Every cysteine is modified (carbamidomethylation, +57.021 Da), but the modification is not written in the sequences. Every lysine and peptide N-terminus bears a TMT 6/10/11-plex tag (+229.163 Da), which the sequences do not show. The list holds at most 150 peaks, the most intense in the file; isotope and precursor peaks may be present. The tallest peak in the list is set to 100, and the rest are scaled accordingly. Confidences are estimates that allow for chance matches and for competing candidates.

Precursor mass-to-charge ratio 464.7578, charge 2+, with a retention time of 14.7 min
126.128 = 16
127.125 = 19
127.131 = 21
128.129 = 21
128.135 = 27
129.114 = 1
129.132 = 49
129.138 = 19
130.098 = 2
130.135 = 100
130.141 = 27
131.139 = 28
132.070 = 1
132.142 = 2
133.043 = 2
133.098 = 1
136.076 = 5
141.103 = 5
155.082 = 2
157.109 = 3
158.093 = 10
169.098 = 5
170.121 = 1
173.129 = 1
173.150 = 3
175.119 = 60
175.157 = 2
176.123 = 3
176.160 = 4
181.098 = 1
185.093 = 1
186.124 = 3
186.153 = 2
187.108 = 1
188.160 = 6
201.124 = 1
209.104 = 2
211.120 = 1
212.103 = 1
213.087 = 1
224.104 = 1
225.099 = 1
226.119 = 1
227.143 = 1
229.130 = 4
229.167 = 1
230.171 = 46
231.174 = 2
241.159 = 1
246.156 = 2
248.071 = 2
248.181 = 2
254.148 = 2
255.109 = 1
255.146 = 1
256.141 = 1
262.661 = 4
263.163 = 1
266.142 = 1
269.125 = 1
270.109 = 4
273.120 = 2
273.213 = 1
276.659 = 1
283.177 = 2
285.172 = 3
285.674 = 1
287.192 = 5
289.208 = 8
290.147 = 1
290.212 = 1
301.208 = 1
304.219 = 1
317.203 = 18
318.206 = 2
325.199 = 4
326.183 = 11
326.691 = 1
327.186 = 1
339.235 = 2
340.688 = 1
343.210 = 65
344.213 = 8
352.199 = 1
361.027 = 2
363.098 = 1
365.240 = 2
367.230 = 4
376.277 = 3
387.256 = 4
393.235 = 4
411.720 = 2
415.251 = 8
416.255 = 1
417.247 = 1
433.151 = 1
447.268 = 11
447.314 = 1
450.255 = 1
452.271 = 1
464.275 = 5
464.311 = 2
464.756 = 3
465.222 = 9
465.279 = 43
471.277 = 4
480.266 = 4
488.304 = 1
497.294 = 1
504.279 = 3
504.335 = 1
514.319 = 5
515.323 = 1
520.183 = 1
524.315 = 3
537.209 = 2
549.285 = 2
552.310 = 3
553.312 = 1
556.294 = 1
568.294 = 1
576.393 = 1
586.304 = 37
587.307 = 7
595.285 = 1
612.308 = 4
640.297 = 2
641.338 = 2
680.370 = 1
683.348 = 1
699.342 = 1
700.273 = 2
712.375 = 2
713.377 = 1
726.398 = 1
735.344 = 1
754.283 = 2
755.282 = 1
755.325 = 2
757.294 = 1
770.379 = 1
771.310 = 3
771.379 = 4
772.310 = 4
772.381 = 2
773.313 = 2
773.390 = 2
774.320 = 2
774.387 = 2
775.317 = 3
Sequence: SPGDPAR
How sure: highly likely, 90%
Also possible: none
Mods: only the fixed ones; Theoretical neutral mass: 927.4977 Da; Precursor mass error: +3.6 ppm; Matched intensity: 71%; Bonds covered: 5 of 6; Source protein: Tubulin polymerization-promoting protein (Tppp, Q7TQD2); Protein positions: 19-25; Precursor neutral mass: 927.501 Da
Assigned peaks:
* 126.128 = tag reporter
* 127.125 = tag reporter
* 127.131 = tag reporter
* 128.129 = tag reporter
* 128.135 = tag reporter
* 129.114 = R immonium
* 129.132 = tag reporter
* 129.138 = tag reporter
* 130.135 = tag reporter
* 130.141 = tag reporter
* 131.139 = tag reporter
* 132.142 = tag reporter+i
* 141.103 = internal-PA-CO
* 155.082 = internal-PG
* 157.109 = y1-H2O
* 158.093 = y1-NH3
* 169.098 = internal-PA
* 175.119 = y1
* 176.123 = y1+i
* 185.093 = internal-DP-CO
* 213.087 = internal-DP
* 229.130 = y2-NH3
* 230.171 = tag ion
* 231.174 = tag ion+i
* 246.156 = y2
* 270.109 = internal-PGD
* 289.208 = a1
* 290.212 = a1+i
* 317.203 = b1
* 318.206 = b1+i
* 325.199 = y3-H2O
* 326.183 = y3-NH3
* 327.186 = y3-NH3+i
* 343.210 = y3
* 344.213 = y3+i
* 464.756 = precursor²⁺
* 471.277 = b3
* 568.294 = b4-H2O
* 586.304 = b4
* 587.307 = b4+i
* 595.285 = y6-NH3
* 612.308 = y6

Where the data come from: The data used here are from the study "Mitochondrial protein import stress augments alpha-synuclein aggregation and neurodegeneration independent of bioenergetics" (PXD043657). The sample was taken from Mus musculus. The sample: material: spinal cord, Triton X-100 insoluble fraction; extract: 0.5% Triton X-100 insoluble fraction. Protein cleavage by trypsin. The experiment used Orbitrap Fusion Lumos as its mass spectrometer.